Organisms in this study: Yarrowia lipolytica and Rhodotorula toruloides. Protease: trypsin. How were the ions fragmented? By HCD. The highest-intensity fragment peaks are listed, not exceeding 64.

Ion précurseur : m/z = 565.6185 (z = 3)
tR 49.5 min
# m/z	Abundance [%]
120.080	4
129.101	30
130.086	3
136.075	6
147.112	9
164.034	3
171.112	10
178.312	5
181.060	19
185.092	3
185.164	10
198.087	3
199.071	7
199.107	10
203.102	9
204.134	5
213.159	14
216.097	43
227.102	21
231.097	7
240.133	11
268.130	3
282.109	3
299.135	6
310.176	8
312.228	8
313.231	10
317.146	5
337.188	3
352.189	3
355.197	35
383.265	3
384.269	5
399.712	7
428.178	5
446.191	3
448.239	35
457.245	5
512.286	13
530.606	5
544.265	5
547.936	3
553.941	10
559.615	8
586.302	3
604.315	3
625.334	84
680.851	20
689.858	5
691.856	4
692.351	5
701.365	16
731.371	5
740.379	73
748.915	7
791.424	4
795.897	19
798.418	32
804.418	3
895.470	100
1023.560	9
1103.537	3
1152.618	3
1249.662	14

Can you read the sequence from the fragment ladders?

The neutral mass of the precursor (m/z 565.6185, 3+) is 1693.834 Da.

Reading from the C-terminal end, the y series starts at water plus a proton (19.018):
y1 147.112: +128.094 = K
y2 310.176: +163.064 = Y
y3 457.245: +147.069 = F
y4 604.315: +147.070 = F
y5 701.365: +97.050 = P
y6 798.418: +97.053 = P
y7 895.470: +97.052 = P
y8 1023.560: +128.090 = K
y9 1152.618: +129.058 = E
y10 1249.662: +97.044 = P
Step from the last y ion to MH+: 445.18 = an unread stretch

In the b series, reading runs from the N-terminus and begins at a proton (1.007):
b2 216.097: +215.090 = possibly N + T, or Q + S
b3 317.146: +101.049 = T
b4 446.191: +129.045 = E

These singly charged ions give only part of the sequence: <215.090>TEPEKPPPFFYK.

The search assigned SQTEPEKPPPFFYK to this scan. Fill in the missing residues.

215.090: SQ, 215.091 by calculation
The whole peptide comes to 1693.835 Da, against 1693.834 measured.

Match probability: 99%
Explained peaks:
120.080: immonium F
129.101: y1-H2O
130.086: y1-NH3
136.075: immonium Y
147.112: y1
198.087: b2-H2O
199.071: b2-NH3
199.107: internal-EP-CO
203.102: internal-TE-CO
216.097: b2
227.102: internal-EP
231.097: internal-TE
299.135: b3-H2O
310.176: y2
317.146: b3
337.188: internal-PEK-H2O
355.197: internal-PEK
399.712: y6^2
428.178: b4-H2O
446.191: b4
448.239: y7^2
457.245: y3
512.286: y8^2
559.615: parent-H2O^3
586.302: y4-H2O
604.315: y4
625.334: y10^2
680.851: y11-H2O^2
689.858: y11^2
701.365: y5
731.371: y12-H2O^2
740.379: y12^2
795.897: y13-NH3^2
798.418: y6
895.470: y7
1023.560: y8
1152.618: y9
1249.662: y10